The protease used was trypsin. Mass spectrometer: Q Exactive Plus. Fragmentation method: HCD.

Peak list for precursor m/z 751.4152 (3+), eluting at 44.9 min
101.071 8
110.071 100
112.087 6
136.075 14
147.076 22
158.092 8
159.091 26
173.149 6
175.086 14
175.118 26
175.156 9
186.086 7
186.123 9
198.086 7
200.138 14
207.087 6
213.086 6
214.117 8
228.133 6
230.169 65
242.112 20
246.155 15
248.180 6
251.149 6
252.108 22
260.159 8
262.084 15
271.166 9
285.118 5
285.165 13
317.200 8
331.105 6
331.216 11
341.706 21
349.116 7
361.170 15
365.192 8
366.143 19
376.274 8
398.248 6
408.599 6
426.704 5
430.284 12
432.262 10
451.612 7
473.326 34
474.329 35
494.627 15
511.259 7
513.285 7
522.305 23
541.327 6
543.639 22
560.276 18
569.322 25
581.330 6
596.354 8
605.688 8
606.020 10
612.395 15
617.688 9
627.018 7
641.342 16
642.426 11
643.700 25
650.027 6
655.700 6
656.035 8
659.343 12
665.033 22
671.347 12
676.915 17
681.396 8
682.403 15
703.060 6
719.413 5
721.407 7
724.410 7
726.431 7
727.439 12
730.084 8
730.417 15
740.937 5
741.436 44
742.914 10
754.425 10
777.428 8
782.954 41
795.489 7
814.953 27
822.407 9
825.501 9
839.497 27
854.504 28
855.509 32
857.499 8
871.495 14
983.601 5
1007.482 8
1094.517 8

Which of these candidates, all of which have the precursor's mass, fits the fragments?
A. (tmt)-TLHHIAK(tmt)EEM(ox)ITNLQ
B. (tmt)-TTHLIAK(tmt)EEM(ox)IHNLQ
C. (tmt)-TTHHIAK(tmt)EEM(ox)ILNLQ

Answer B: (tmt)-TTHLIAK(tmt)EEM(ox)IHNLQ.

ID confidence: 99%
Fragment matches:
immonium Q	101.071
immonium H	110.071
y1	147.076
cleaved tag	230.169
y2	260.159
b3^2	285.165
b1	331.216
b4^2	341.706
internal IHN	365.192
b5^2	398.248
b2	432.262
y4	511.259
a3	541.327
b3	569.322
b7^2	612.395
b8^2	676.915
b4	682.403
precursor-64^3	730.084
precursor-64^3 M+1	730.417
b9^2	741.436
b5	795.489
b10^2	814.953
b11^2	871.495